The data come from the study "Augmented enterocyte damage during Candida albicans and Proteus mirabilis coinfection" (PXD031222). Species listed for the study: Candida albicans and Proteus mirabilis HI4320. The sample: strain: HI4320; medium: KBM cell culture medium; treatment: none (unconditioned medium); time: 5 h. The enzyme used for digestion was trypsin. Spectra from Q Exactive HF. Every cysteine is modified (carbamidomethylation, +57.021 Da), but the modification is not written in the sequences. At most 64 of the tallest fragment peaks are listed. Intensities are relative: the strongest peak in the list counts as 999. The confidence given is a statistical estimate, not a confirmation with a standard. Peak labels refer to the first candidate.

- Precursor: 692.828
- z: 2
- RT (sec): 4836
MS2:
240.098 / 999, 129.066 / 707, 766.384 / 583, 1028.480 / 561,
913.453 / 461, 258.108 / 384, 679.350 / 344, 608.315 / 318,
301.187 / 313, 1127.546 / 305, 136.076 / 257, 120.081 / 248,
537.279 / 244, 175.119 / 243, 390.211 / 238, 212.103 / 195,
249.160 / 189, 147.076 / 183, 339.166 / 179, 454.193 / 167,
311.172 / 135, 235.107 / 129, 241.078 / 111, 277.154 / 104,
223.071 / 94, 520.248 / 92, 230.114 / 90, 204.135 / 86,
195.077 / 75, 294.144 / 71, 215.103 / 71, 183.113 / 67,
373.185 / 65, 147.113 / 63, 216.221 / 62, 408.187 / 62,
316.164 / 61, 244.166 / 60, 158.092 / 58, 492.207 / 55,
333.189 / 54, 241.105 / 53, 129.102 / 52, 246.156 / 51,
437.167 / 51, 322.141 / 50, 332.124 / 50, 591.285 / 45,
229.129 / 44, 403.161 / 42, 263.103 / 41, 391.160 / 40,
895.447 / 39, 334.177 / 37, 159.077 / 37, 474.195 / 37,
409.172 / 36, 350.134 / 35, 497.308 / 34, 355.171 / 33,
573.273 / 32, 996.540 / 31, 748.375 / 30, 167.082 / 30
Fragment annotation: y1 +R (175.119), y2 +A (246.156), y3 +S (333.189), y4 +G (390.211), y5 +F (537.279), y6 +A (608.315), y7 +A (679.350), y8 +S (766.384), y9 +F (913.453), y10 +D (1028.480), y11 +V (1127.546), b2 +EQ (258.108), y1-NH3 (158.092), y2-NH3 (229.129), y3-NH3 (316.164), y4-NH3 (373.185), y5-NH3 (520.248), y6-NH3 (591.285), y8-H2O (748.375), y9-H2O (895.447), b2-H2O (240.098), b3-H2O (339.166), b4-H2O (454.193), a2 (230.114), internal-SA (159.077), internal-VD (215.103), internal-FS (235.107), internal-DF (263.103), internal-DFS-H2O (332.124), internal-DFS (350.134), immonium F (120.081)
Ranking:
  EQVDFSAAFGSAR 0.99
Chemical formula: C60H89N17O21 | Calculated monoisotopic mass: 1383.6419 Da | Intensity explained: 64% | Source protein: Universal stress protein (uspG1, B4EX84) | Protein positions: 85-97 | Species: Proteus mirabilis | Residues the ladder does not order: E1-Q2